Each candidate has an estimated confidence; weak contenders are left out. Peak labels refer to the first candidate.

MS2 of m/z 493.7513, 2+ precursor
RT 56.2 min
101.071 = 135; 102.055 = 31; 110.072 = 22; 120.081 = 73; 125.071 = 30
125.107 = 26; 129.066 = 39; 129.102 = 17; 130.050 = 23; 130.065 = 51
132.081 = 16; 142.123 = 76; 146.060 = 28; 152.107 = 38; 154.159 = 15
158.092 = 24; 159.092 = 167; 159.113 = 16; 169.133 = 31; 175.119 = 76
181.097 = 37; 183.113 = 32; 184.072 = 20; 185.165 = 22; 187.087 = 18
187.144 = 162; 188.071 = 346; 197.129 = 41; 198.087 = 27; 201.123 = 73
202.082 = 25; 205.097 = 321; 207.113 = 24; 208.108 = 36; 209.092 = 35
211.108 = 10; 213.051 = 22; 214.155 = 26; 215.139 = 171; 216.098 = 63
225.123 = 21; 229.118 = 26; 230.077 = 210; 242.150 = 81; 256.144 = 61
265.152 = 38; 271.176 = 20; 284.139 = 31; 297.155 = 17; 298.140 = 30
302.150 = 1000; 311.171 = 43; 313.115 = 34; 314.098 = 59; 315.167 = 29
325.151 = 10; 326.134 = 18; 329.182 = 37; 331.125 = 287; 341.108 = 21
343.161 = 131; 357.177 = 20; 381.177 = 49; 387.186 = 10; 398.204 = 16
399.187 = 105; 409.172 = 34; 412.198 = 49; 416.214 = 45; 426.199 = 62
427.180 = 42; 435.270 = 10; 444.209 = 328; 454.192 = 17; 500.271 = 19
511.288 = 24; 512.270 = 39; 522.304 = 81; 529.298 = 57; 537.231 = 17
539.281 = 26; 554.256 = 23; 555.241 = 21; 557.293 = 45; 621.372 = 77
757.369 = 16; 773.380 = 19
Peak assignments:
- 205.10: y1 +W
- 302.15: y2 +P
- 215.14: b2 +LT
- 329.18: b3 +N
- 444.21: b4 +D
- 557.29: b5 +I
- 187.09: y1-H2O
- 284.14: y2-H2O
- 412.20: y3-H2O
- 197.13: b2-H2O
- 311.17: b3-H2O
- 426.20: b4-H2O
- 427.18: b4-NH3
- 539.28: b5-H2O
- 187.14: a2
- 416.21: a4
- 529.30: a5
- 198.09: internal-TN-H2O
- 201.12: internal-DI-CO
- 202.08: internal-ND-CO
- 214.16: internal-IQ-CO
- 216.10: internal-TN
- 229.12: internal-DI
- 230.08: internal-ND
- 242.15: internal-IQ
- 313.12: internal-TND-H2O
- 331.13: internal-TND
- 343.16: internal-NDI
- 357.18: internal-DIQ
- 101.07: Imm-Q
- 159.09: Imm-W
Suggested sequence: LTNDIQPW 99%
PTMs: none
Molecular formula: C45H67N11O14
Calculated monoisotopic mass: 985.4869 Da
Error: +1.2 ppm
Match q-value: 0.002
Precursor neutral mass: 985.488 Da
Residues the ladder does not order: L1-T2

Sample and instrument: The sample was taken from Synechococcus elongatus PCC 7942 = FACHB-805. The sample: strain: PCC 7942; material: isolated thylakoid membranes; genotype: wild type; medium: BG11; treatment: growth light (40 µmol photons m-2 s-1); time: 14 days. Protein cleavage by trypsin. Instrument of acquisition: Q Exactive.